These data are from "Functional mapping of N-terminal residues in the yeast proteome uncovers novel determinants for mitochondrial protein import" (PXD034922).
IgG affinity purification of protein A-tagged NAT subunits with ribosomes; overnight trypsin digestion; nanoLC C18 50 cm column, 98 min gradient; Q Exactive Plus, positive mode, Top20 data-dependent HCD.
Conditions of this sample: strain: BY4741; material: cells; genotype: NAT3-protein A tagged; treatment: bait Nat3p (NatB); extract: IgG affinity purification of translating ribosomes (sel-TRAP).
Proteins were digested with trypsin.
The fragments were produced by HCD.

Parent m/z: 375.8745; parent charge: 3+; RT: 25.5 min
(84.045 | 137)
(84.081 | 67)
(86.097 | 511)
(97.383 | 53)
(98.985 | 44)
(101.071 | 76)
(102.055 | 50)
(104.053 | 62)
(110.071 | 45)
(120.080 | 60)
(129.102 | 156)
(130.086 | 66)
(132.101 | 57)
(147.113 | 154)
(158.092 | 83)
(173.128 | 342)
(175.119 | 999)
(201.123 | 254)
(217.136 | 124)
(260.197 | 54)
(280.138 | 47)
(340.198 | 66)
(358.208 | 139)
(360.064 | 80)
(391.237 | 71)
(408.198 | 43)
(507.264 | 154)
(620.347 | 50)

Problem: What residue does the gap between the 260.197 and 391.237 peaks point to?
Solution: Spacing 131.040 -> methionine (M), residue mass 131.040.

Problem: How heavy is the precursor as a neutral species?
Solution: The neutral mass is 1124.602 Da, from (m/z − 1.00728) × 3.

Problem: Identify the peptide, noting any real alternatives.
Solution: AHALNEVMIK (0.99)

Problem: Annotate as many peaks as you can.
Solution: 84.045 immonium E-H2O | 84.081 immonium K-NH3 | 86.097 immonium L/I | 102.055 immonium E | 104.053 immonium M | 110.071 immonium H | 129.102 y1-H2O | 130.086 y1-NH3 | 147.113 y1 | 260.197 y2 | 280.138 b3 | 391.237 y3 | 507.264 b5

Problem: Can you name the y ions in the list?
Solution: y1, y2 and y3.